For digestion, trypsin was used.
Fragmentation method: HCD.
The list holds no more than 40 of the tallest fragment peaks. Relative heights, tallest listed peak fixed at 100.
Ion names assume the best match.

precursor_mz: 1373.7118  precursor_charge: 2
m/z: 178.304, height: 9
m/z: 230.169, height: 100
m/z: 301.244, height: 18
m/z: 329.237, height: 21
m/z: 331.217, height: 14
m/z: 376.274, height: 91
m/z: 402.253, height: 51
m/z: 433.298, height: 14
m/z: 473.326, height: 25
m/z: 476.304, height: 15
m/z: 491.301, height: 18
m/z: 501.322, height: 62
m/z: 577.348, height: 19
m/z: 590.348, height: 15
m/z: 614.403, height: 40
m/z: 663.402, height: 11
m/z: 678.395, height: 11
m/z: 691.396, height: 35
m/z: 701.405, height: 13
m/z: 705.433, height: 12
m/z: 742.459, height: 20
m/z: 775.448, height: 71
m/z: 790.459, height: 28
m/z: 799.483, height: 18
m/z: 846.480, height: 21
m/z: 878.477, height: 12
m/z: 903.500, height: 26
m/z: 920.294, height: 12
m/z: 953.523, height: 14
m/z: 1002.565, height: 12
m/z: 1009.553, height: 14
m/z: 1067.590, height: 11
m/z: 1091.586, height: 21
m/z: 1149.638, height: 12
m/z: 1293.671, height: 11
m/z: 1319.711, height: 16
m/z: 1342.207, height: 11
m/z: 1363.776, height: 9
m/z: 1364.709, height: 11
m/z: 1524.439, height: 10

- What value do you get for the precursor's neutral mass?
  2745.409 Da, obtained as 2 × (m/z − 1.00728).

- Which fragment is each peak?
  376.274 y1; 433.298 y2; 577.348 y4; 678.395 y5; 775.448 y6; 846.480 y7; 903.500 y8; 1002.565 y9; 1149.638 y10; 329.237 b1; 476.304 b2; 590.348 b3; 691.396 b4; 790.459 b5; 953.523 b6; 301.244 a1; 663.402 a4; 1364.709 precursor-H2O++; 230.169 tag ion

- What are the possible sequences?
  [TMT6plex]-VFNTVYNSDDNVFVGAPTGSGK[TMT6plex] [near certain]

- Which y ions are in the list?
  y1, y2, y4, y5, y6, y7, y8, y9 and y10.